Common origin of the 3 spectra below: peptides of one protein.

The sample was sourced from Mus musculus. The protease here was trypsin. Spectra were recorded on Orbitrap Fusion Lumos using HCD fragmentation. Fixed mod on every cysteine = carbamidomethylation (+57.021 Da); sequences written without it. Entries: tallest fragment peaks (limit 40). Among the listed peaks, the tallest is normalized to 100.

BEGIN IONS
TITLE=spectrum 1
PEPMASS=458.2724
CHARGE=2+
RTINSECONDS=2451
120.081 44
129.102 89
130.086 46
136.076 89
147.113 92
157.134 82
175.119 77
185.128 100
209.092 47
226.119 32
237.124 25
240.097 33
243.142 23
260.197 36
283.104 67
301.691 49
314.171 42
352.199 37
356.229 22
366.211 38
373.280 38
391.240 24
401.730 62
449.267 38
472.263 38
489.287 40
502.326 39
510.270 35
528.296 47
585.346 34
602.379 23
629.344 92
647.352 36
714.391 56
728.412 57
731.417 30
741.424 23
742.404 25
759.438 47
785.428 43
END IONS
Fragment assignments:
  157.134 a2
  175.119 y1
  185.128 b2
  301.691 y5(2+)
  314.171 b3
  366.211 y6(2+)
  401.730 y7(2+)
  449.267 precursor-18(2+)
  472.263 y4-17
  489.287 y4
  585.346 y5-17
  602.379 y5
  714.391 y6-17
  731.417 y6
  741.424 b7
  785.428 y7-17
Likeliest peptide: LAELTGRR
Assignment confidence: 0.99

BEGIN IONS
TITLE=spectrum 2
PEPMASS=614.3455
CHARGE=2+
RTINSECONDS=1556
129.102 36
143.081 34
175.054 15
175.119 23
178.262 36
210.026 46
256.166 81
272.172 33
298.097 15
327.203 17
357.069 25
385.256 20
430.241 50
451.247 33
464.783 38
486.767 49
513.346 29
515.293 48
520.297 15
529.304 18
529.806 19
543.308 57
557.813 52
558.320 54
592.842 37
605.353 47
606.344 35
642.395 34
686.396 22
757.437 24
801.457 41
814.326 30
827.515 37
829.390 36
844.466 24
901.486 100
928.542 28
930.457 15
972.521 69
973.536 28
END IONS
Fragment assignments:
  143.081 b1
  175.119 y1
  256.166 b2
  327.203 b3
  430.241 y4
  451.247 y9(2+)
  486.767 y10(2+)
  543.308 y11(2+)
  686.396 y6
  757.437 y7
  844.466 y8
  901.486 y9
  972.521 y10
Likeliest peptide: (+43.01)-VLAGSAQKPASR
Assignment confidence: 0.85

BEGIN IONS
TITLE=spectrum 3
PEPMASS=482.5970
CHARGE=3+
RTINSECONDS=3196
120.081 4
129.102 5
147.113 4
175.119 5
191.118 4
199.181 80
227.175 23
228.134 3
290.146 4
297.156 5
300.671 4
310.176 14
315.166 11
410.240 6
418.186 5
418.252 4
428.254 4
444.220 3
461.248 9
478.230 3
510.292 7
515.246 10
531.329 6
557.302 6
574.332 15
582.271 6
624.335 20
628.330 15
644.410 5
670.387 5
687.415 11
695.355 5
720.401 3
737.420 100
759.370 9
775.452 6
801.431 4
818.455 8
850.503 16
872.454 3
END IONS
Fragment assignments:
  175.119 y1
  290.146 y2
  444.220 y3-17
  461.248 y3
  515.246 b5
  557.302 y4-17
  574.332 y4
  628.330 b6
  670.387 y5-17
  687.415 y5
  759.370 b7
  801.431 y6-17
  818.455 y6
  872.454 b8
Likeliest peptide: SKSDPIMLLK(+43.01)DR
Assignment confidence: 0.90

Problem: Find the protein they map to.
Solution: Pyruvate dehydrogenase E1 component subunit alpha, somatic form, mitochondrial (Pdha1, P35486).

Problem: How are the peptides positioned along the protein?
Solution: VLAGSAQKPASR (11-22), LAELTGRR (135-142), SKSDPIMLLKDR (312-323).

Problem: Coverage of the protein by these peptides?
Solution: 8% coverage, from 32 of 390 residues.